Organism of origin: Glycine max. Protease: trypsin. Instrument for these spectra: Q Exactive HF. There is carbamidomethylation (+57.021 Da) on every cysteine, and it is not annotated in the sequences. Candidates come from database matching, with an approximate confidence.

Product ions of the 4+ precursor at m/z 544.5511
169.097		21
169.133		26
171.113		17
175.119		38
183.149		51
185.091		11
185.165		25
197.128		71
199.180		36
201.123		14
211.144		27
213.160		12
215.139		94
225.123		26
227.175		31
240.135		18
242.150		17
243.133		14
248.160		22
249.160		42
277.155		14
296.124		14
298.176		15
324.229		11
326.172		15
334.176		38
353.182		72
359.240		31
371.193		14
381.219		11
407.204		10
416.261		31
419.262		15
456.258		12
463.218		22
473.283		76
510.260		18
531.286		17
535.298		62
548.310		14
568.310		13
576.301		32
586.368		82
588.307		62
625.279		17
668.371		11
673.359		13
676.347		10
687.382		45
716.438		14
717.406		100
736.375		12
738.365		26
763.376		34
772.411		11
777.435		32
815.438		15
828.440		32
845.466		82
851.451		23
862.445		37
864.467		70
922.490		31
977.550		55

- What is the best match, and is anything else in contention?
  LYGIEPVESPILSGGKPGPHK, probability 0.99

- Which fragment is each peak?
  a2 at 249.160, b2 at 277.155, b3 at 334.176, y5 at 535.298, a5 at 548.310, b5 at 576.301, b6 at 673.359, y8 at 777.435, y9 at 864.467, y10 at 977.550
Likely interfering peptide: LLVSMGEALR [z=2] - y1 at 175.119, b2 at 227.175, y3 at 359.240, y6 at 676.347, y7 at 763.376, y8 at 862.445